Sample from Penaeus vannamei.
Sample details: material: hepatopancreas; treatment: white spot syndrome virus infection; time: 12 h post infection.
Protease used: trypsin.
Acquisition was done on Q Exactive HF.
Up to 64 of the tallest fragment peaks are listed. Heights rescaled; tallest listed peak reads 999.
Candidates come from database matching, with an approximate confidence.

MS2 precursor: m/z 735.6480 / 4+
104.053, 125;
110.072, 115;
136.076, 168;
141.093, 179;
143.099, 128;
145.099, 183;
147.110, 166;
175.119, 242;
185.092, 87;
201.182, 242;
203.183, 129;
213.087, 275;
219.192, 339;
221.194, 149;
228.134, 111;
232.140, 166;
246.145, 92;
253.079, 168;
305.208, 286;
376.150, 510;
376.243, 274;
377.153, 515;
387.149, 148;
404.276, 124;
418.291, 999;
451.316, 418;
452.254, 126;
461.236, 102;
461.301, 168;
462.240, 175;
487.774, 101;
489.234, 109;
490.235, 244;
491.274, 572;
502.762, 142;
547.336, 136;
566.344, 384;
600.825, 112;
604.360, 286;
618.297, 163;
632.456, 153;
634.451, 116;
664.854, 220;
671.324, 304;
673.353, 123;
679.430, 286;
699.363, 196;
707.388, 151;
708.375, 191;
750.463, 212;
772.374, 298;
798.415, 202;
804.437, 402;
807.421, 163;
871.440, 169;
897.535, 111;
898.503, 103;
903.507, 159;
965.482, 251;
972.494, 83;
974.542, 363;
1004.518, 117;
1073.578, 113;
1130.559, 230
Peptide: [iTRAQ8plex]-HQHPAEPVQSPTMAGGLFAIDK[iTRAQ8plex] (secure)
Modifications: an iTRAQ 8-plex tag on the N-terminus and an iTRAQ 8-plex tag on K22 | Chemical formula: C117[13C]14H207N35[15N]2O37S | Precursor mass error: +1.5 ppm | Matched intensity: 28% | Cleavages seen: 13 of 21 | Organism: Penaeus vannamei | Neutral mass: 2938.563 Da
Peaks accounted for:
Imm-M: 104.05
Imm-H: 110.07
int GGL: 228.13
y_1: 451.32
b_6++: 502.76
y_2: 566.34
b_8++: 600.83
b_9++: 664.85
y_3: 679.43
b_10-H2O++: 699.36
b_3: 707.39
b_10++: 708.38
y_4: 750.46
b_12-H2O++: 798.42
b_4: 804.44
b_12++: 807.42
y_5: 897.54
b_16++: 965.48
b_6: 1004.52